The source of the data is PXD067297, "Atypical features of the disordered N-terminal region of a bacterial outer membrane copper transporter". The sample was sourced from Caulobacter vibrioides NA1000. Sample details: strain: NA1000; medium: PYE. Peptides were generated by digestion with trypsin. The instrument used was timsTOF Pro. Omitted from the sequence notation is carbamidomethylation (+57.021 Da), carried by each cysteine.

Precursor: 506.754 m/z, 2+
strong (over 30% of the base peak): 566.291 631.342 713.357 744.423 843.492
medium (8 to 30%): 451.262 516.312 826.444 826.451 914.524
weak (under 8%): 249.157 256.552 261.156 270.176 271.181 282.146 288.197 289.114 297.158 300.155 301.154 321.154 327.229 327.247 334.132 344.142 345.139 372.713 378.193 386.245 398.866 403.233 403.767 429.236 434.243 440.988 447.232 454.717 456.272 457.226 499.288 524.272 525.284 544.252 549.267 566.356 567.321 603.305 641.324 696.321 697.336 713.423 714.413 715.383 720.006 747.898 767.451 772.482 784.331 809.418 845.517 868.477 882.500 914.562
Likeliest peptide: DALFDIYR
Est. probability: 98%
Modifications: none
Calculated monoisotopic mass: 1011.5025 Da
Matched intensity: 39%
Bond coverage: 4 of 7
From protein: DNA-directed RNA polymerase subunit beta (rpoB, B8GZW7)
Taxon: Caulobacter vibrioides
Specificity: one end was not made by the enzyme
Order taken from the database: D1-A2, I6-R8
Ion assignments:
713.357: y5
566.291: y4
826.444: y6
451.262: y3
321.154: y2-NH3
549.267: y4-NH3
434.243: y3-NH3
809.418: y6-NH3
300.155: b3
282.146: b3-H2O